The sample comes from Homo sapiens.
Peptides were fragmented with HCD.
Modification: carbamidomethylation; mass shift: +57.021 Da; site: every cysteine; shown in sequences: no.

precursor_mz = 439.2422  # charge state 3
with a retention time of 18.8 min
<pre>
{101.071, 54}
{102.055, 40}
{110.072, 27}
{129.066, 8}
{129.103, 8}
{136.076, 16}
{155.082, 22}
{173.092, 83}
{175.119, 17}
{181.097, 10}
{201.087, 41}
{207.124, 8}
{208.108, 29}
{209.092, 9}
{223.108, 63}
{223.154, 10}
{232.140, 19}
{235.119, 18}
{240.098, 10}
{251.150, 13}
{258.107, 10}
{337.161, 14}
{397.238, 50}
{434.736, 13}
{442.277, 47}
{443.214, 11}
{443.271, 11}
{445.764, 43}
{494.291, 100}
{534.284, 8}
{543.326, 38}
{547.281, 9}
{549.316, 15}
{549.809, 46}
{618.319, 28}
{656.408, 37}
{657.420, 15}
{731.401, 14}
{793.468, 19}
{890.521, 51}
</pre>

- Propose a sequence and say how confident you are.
  AEQPPHLTPGIR
Chance of being right: 0.99
Close rivals: none in contention

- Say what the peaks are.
  101.071 (imm Q), 102.055 (imm E), 110.072 (imm H), 155.082 (int PG), 173.092 (a2), 175.119 (y1), 201.087 (b2), 207.124 (int PH-CO), 223.154 (int HL-CO), 235.119 (int PH), 240.098 (int EQ-H2O), 251.150 (int HL), 258.107 (int EQ), 397.238 (y7^2+), 442.277 (y4), 445.764 (y8^2+), 494.291 (y9^2+), 543.326 (y5), 549.316 (y10-H2O^2+), 549.809 (y10-NH3^2+), 656.408 (y6), 793.468 (y7), 890.521 (y8)

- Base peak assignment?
  m/z: 494.291 | Ion: y9^2+ | Description: the last 9 residues (PPHLTPGIR), charge 2+